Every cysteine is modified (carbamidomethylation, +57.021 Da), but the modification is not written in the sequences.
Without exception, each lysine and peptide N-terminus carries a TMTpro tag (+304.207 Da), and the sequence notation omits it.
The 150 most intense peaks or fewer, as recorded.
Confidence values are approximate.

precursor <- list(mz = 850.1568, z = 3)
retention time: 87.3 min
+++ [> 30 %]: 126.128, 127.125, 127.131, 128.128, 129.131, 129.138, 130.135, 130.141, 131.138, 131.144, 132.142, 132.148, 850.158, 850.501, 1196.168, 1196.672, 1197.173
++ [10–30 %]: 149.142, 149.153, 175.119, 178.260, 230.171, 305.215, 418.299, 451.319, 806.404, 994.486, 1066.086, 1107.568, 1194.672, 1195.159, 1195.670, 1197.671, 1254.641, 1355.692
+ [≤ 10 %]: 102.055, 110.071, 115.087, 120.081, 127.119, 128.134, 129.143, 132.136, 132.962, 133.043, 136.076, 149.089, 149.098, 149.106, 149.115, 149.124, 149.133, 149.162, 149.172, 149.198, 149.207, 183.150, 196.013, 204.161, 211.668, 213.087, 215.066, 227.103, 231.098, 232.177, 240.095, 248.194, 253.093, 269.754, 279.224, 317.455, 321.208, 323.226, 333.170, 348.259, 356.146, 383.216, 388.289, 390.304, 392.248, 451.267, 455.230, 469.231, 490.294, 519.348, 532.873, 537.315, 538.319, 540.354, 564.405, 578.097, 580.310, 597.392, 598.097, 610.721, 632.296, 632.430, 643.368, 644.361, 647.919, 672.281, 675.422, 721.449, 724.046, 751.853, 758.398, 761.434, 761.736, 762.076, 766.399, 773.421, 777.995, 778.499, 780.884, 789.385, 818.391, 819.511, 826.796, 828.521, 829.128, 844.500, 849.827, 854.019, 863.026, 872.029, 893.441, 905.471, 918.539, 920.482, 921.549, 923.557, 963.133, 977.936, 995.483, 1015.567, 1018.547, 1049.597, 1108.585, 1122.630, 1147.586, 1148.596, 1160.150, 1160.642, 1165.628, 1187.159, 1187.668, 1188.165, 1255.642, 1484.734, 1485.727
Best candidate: ITLKETFLTSPEELYR (prob. 0.99)
Modified residues: only the fixed ones; Mass error: +1.6 ppm; Matched intensity: 66%; Backbone bonds with an ion: 13 of 15; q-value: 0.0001; Source protein: Activator of 90 kDa heat shock protein ATPase homolog 1 (Ahsa1, Q8BK64); Position in protein: 209-224; Taxon: Mus musculus; Order not shown by the fragments: P11-E12, L14-Y15
Fragment annotation:
- y1, 175.12
- y3, 451.27
- y4, 580.31
- y6, 806.40
- y7, 893.44
- y8, 994.49
- y9, 1107.57
- y10, 1254.64
- y11, 1355.69
- y12, 1484.73
- y14 2+, 1015.57
- y15 2+, 1066.09
- b1, 418.30
- b2, 519.35
- b3, 632.43
- b4 2+, 532.87
- b5 2+, 597.39
- b6 2+, 647.92
- b7 2+, 721.45
- b8 2+, 778.00
- b9 2+, 828.52
- b10 2+, 872.03
- b13 2+, 1049.60
- b15 2+, 1187.67
- y6-NH3, 789.39
- b9-H2O 2+, 819.51
- b10-H2O 2+, 863.03
- a1, 390.30
- precursor 3+, 850.16
- internal PEE, 356.15
- internal PEEL, 469.23
- internal PEELY, 632.30
- immonium E, 102.06
- immonium F, 120.08
- immonium Y, 136.08
- cleaved tag, 305.22
- tag reporter, 126.13
- tag reporter, 127.12
- tag reporter, 127.13
- tag reporter, 127.13
- tag reporter, 128.13
- tag reporter, 128.13
- tag reporter, 129.13
- tag reporter, 129.14
- tag reporter, 129.14
- tag reporter, 130.14
- tag reporter, 130.14
- tag reporter, 131.14
- tag reporter, 131.14
- tag reporter, 132.14
- tag reporter, 132.14
- tag reporter, 132.15
- b8 2+ 13C, 778.50
- y8 13C, 995.48
- b15 2+ 13C, 1188.17
- y10 13C, 1255.64
- y12 13C, 1485.73

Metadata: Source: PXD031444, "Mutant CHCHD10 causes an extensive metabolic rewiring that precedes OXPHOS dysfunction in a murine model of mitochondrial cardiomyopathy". The origin of the sample is Mus musculus. Sample conditions: material: heart. The peptides come from proteins digested with trypsin. Tandem mass spectra were obtained on Orbitrap Fusion Lumos by means of HCD fragmentation.